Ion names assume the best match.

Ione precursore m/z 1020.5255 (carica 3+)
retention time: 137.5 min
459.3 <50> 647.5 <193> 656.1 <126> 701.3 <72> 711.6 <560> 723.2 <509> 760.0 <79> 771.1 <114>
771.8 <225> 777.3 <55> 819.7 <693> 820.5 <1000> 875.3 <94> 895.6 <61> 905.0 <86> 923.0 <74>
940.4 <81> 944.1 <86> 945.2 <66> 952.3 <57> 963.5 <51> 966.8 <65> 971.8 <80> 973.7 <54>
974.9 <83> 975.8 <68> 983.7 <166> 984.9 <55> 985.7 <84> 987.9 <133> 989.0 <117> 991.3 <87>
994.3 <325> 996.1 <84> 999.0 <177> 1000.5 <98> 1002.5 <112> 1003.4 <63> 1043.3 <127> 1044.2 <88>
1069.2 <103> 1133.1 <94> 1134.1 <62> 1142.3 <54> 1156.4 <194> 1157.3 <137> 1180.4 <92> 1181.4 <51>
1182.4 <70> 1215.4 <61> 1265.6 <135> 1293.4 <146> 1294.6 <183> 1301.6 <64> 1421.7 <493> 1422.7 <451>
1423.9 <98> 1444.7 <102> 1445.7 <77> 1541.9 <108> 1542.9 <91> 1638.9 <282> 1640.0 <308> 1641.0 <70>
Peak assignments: 777.3 = y5; 1444.7 = y12; 723.2 = y12++; 1541.9 = y13; 771.8 = y13++; 1638.9 = y14; 819.7 = y14++; 952.3 = y16++; 1180.4 = y20++; 1301.6 = y22++; 459.3 = b2; 701.3 = b4; 1043.3 = b7; 1156.4 = b8; 1293.4 = b9; 647.5 = b9++; 1421.7 = b10; 711.6 = b10++; 760.0 = b11++; 1142.3 = b19++; 1133.1 = b19-H2O++; 1265.6 = a9; 1044.2 = b7 isotope; 1157.3 = b8 isotope; 1422.7 = b10 isotope; 1445.7 = y12 isotope; 1542.9 = y13 isotope; 1640.0 = y14 isotope
Suggested sequence: [+229.1629]-NDIEWGVLHQPPPPAGSEEGSAWK[+229.1629] (prob. 90%)
Formula: C133[13C]8H209N33[15N]2O41
Precursor mass error: -0.2 ppm
Cleavages seen: 9 of 23
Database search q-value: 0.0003
From protein: Mid1-interacting protein 1 (MID1IP1, Q9NPA3)
Position in protein: 99-122
Observed mass: 3058.555 Da

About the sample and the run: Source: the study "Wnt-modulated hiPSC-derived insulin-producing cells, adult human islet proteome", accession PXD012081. In terms of species, the sample is from Homo sapiens. Proteolytic enzyme: trypsin. Mass spectrometer Orbitrap Fusion, fragmentation CID. Expect fragment mass errors of up to 0.5 m/z.